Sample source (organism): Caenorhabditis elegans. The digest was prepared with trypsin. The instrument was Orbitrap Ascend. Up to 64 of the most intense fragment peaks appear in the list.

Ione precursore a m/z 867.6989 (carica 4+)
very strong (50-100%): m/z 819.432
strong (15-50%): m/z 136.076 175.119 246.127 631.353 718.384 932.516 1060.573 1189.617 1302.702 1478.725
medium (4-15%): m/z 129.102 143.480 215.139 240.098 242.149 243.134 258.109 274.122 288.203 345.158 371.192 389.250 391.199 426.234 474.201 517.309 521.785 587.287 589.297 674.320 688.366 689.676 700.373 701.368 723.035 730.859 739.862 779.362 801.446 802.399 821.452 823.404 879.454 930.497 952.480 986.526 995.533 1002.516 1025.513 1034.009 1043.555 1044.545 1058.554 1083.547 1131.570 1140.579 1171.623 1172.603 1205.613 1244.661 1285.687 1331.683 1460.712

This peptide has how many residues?
30 residues long.

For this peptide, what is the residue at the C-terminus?
Arginine (R).

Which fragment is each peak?
y1	175.119
y2	288.203
y3	389.250
y4	517.309
y5	631.353
y6	718.384
y7	819.432
y8	932.516
y9	1060.573
y10	1189.617
y11	1302.702
y17 2+	995.533
b2	274.122
b3	345.158
b4	474.201
b5	587.287
b6	700.373
b9	1044.545
b10	1131.570
b11	1244.661
b12	1331.683
b13	1478.725
b13 2+	739.862
b17 2+	952.480
b18 2+	1034.009
b19 2+	1083.547
y7-NH3	802.399
y9-NH3	1043.555
y9-H2O 2+	521.785
y11-NH3	1285.687
y17-H2O 2+	986.526
b13-H2O	1460.712
b13-H2O 2+	730.859
a2	246.127
LT internal	215.139
EQ-H2O internal	240.098
IQ internal	242.149
EI internal	243.134
EQ internal	258.109
LEQ internal	371.192
QYV internal	391.199
PSIQ internal	426.234
PSIQY internal	589.297
PSIQYV internal	688.366
Imm-Y	136.076

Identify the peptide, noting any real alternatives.
C[Carbamidomethyl]LAEILKTDSLSM[Oxidation]PSIQYVLEQLTSNQTLR - 99%